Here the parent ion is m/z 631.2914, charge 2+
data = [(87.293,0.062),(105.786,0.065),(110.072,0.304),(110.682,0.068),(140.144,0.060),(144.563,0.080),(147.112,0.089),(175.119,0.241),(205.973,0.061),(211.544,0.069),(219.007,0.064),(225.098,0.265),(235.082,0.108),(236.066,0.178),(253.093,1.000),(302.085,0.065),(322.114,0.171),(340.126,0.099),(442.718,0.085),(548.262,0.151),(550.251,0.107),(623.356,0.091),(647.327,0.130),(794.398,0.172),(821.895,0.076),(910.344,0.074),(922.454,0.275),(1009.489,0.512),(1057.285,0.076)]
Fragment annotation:
- y1 +R, 175.119
- y4 +NC(+57.02)V, 548.262
- y5 +V, 647.327
- y6 +F, 794.398
- y7 +Q, 922.454
- y8 +S, 1009.489
- b2 +DH, 253.093
- b3 +S, 340.126
- b2-H2O, 235.082
- b3-H2O, 322.114
- a2, 225.098
- H immonium, 110.072
Call: DHSQFVNC(+57.02)VR
Assignment confidence: 0.99
Molecular formula: C52H80N18O17S | Theoretical neutral mass: 1260.5670 Da | Backbone bonds with an ion: 6 of 9 | Order not shown by the fragments: D1-H2, N7-V9

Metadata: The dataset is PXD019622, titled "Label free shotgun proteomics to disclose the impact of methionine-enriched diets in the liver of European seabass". organism=Dicentrarchus labrax. The sample: material: liver; time: 85 days of feeding. Protease for the digest: trypsin. Instrument used: Q Exactive.